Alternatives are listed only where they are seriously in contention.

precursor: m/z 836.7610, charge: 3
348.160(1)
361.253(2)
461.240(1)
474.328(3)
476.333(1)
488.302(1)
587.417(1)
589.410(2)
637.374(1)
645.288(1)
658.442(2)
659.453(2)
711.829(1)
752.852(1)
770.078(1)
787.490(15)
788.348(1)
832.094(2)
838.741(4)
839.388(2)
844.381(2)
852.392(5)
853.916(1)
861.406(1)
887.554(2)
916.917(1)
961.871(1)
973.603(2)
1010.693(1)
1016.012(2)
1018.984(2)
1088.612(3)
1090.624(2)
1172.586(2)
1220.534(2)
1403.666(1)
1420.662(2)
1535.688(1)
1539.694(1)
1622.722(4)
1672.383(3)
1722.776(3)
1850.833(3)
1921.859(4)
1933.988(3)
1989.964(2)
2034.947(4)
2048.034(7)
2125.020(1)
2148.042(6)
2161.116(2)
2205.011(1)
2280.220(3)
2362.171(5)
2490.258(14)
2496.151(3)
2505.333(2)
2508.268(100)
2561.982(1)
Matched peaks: 348.16 = b3; 461.24 = b4; 474.33 = y3; 587.42 = y4; 645.29 = b12-H2O²⁺; 658.44 = y5; 787.49 = y6; 788.35 = b7-NH3; 852.39 = b16-H2O²⁺; 861.41 = b16²⁺; 916.92 = b17-H2O²⁺; 973.60 = y8; 1016.01 = y18-NH3²⁺; 1088.61 = y9; 1172.59 = b21-H2O²⁺; 1220.53 = b11; 1420.66 = b13; 1535.69 = b14; 1622.72 = b15; 1850.83 = b17; 1921.86 = b18; 1933.99 = y17; 2034.95 = b19; 2048.03 = y18; 2148.04 = b20; 2161.12 = y19; 2362.17 = b21; 2508.27 = precursor
Possible identities:
#1 EAFLNTEDKGDSLDSVEALIK[hydroxyisobutyryl]K, strong, 90%
Mods: hydroxyisobutyrylation on K21
Theoretical neutral mass: 2507.2643 Da
Precursor mass error: -1.2 ppm
Matched intensity: 73%
Stretches of unproven order: E1-F3, T6-D11, S12-L13

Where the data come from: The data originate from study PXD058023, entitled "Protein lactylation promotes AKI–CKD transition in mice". Taxonomy: Mus musculus. Recorded for this sample: material: kidney. Enzyme used for proteolysis: trypsin. Recorded on timsTOF Pro. These are deconvoluted peaks, so an ion of higher charge, the precursor included, can appear at its 1+ m/z.